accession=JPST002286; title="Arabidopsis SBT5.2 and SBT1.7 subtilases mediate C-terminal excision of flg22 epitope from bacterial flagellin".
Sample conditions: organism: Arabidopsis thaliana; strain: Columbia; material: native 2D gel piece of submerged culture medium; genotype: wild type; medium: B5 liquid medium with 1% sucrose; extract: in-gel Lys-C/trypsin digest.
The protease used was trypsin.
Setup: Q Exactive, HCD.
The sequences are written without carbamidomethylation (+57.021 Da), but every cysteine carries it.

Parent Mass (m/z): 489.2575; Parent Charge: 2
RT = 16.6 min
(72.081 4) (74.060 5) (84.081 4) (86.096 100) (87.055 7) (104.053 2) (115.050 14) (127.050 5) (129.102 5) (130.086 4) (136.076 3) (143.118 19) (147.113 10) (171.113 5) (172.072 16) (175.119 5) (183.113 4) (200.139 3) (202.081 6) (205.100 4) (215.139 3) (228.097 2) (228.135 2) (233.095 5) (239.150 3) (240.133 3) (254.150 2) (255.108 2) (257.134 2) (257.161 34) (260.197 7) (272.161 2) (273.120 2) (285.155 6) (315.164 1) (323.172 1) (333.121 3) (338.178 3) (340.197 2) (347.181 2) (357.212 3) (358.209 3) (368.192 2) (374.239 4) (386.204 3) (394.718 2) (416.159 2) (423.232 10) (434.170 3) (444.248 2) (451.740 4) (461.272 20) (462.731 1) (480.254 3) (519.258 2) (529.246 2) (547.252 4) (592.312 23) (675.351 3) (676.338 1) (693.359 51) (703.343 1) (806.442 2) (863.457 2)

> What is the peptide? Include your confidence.
GGGLTMSNLK
How sure: 99%

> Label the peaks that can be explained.
86.096 [Imm-L/I], 693.359 [y6+], 257.161 [a4+], 592.312 [y5+], 461.272 [y4+], 143.118 [int. GL-CO], 172.072 [b3+], 115.050 [b2+], 147.113 [y1+], 423.232 [y8-H2O++], 260.197 [y2+], 87.055 [a2+], 285.155 [b4+], 202.081 [int. SN], 74.060 [Imm-T], 129.102 [y1-H2O+], 171.113 [int. GL], 233.095 [int. TM], 205.100 [int. TM-CO], 374.239 [y3+], 84.081 [Imm-K-NH3], 451.740 [y9-H2O++], 130.086 [y1-NH3+], 358.209 [a5+], 215.139 [int. LT], 333.121 [int. MSN], 200.139 [int. NL-CO], 386.204 [b5+], 434.170 [int. TMSN], 480.254 [precursor-H2O++], 338.178 [y6-H2O++], 675.351 [y6-H2O+], 357.212 [y3-NH3+], 806.442 [y7+], 104.053 [Imm-M], 394.718 [y7-H2O++], 444.248 [y4-NH3+], 368.192 [b5-H2O+], 347.181 [y6++], 863.457 [y8+], 254.150 [int. GLT-H2O], 228.135 [int. NL], 272.161 [int. GLT], 315.164 [int. SNL], 676.338 [y6-NH3+]

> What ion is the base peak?
m/z 86.096 represents Imm-L/I, namely the immonium ion of leucine or isoleucine.